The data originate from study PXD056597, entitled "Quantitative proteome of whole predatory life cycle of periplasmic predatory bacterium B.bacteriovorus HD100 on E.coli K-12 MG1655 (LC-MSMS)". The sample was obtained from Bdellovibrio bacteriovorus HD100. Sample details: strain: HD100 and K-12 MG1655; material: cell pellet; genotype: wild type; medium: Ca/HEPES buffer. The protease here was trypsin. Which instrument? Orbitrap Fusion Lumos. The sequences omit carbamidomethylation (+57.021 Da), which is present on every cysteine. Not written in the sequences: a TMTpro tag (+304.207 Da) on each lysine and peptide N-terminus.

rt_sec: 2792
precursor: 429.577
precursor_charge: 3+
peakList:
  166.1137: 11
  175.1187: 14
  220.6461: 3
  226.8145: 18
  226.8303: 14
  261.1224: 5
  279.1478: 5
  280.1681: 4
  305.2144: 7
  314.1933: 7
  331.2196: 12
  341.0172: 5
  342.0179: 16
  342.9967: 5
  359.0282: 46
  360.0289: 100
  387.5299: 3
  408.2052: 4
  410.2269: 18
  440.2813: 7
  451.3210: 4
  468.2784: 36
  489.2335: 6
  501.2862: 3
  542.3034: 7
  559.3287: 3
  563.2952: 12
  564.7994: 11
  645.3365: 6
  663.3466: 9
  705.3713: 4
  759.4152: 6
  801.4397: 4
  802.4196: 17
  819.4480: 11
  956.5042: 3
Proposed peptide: YPYLDRR (prob. 0.95)
Theoretical neutral mass: 1285.7104 Da | Matched intensity: 40% | Cleavages seen: 4 of 6 | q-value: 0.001 | From protein: PilZ domain-containing protein (Bd2524, Q6MK86) | Taxon: Bdellovibrio bacteriovorus
Matched peaks: 166.1137 (y(2)++), 175.1187 (y(1)), 280.1681 (y(4)++), 305.2144 (tag ion), 314.1933 (y(2)-NH3), 331.2196 (y(2)), 410.2269 (y(6)++), 440.2813 (a(1)), 468.2784 (b(1)), 489.2335 (int(PYLD)), 542.3034 (y(4)-NH3), 559.3287 (y(4)), 645.3365 (int(PYLDR)), 705.3713 (y(5)-NH3), 801.4397 (y(6)-H2O), 802.4196 (y(6)-NH3), 819.4480 (y(6)), 956.5042 (b(5))